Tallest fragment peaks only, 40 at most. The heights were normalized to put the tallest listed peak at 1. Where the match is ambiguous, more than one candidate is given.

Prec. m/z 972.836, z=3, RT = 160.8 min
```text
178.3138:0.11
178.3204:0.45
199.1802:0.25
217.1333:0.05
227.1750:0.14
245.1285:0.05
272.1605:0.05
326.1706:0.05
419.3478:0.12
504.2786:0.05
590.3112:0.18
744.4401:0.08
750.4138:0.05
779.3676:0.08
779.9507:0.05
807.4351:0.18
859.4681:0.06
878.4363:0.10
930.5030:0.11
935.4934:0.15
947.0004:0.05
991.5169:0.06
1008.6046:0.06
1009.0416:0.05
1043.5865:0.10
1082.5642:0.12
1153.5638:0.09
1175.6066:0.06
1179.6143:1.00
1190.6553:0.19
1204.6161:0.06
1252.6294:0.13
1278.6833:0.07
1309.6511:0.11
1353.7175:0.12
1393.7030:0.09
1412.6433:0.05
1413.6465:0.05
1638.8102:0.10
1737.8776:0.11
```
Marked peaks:
* 504.2786 = y4
* 750.4138 = y6
* 807.4351 = y7
* 935.4934 = y8
* 1082.5642 = y9
* 1179.6143 = y10
* 590.3112 = y10^2
* 1278.6833 = y11
* 1393.7030 = y12
* 227.1750 = b2
* 1153.5638 = b11
* 1252.6294 = b12
* 1309.6511 = b13
* 1638.8102 = b16
* 1737.8776 = b17
* 930.5030 = y17-NH3^2
* 199.1802 = a2
* 217.1333 = internal PF-CO
* 245.1285 = internal PF
* 272.1605 = internal GIT
Sequences that fit: {"LLDGENGHFGLVGITDVPFQGFVETVR": "90%"}
PTMs: none
Molecular formula: C133H202N34O40
Theoretical neutral mass: 2915.4818 Da
Explained intensity: 61%
Cleavages seen: 12 of 26
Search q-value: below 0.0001
Residues whose order the peaks leave open: D3-L11, I14-T15, F22-V23, E24-R27

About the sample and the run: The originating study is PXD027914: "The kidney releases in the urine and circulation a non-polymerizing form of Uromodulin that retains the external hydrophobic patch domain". The digest was prepared with trypsin. These are HCD spectra.